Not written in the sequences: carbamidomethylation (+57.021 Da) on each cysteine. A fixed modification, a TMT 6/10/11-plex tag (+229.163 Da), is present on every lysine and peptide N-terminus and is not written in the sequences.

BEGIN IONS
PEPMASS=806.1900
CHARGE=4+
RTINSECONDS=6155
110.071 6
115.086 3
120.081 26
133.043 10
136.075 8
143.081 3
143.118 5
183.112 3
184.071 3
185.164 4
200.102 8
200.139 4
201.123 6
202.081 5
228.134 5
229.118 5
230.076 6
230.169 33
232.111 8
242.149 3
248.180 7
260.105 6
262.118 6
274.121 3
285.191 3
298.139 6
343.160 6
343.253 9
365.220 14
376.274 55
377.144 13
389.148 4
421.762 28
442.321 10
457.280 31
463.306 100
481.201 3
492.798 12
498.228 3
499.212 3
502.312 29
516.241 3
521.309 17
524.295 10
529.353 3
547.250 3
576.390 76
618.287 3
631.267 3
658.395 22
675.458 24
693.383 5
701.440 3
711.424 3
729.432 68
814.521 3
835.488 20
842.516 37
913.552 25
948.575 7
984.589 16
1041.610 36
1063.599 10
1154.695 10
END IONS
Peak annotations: y1 +K (376.274) | y2 +S (463.306) | y3 +I (576.390) | y4 +V (675.458) | y5 +C (835.488) | y6 +L (948.575) | y7 +D (1063.599) | b1 +L (343.253) | b2 +V (442.321) | b3 +S (529.353) | b4 +E (658.395) | b5 +A (729.432) | b6 +I (842.516) | b7 +A (913.552) | b8 +A (984.589) | b9 +G (1041.610) | b10 +I (1154.695) | b5-H2O (711.424) | a5 (701.440) | a6 (814.521) | AA-CO internal (115.086) | AA internal (143.081) | IS-H2O internal (183.112) | SN-H2O internal (184.071) | AAG internal (200.102) | NI-CO internal (200.139) | IS internal (201.123) | SN internal (202.081) | NI internal (228.134) | DL internal (229.118) | ND internal (230.076) | CV-CO internal (232.111) | AGI internal (242.149) | CV internal (260.105) | FN internal (262.118) | LC internal (274.121) | NDL internal (343.160) | FND internal (377.144) | DLC internal (389.148) | immonium F (120.081) | immonium C(cam) (133.043) | whole tag (230.169)
Peptide: LVSEAIAAGIFNDLGSGSNIDLCVISK, high
Modifications: only the fixed ones | Molecular formula: C136[13C]8H239N33[15N]2O45S | Theoretical neutral mass: 3220.7419 Da | Mass error: -3.4 ppm | Source protein: Proteasome subunit beta type-7 (Psmb7, P70195) | Residues: 197-223 | Neutral mass: 3220.731 Da

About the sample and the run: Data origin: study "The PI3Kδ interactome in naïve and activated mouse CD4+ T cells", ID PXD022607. Species of origin: Mus musculus. The sample: material: CD4+ T cell blasts; extract: streptavidin affinity purification; mixed: p110δ-AviTag vs control pull-down, unstimulated vs TCR-stimulated. Proteolysis was carried out with trypsin. Mass spectrometer: Q Exactive Plus. Fragmentation method: HCD.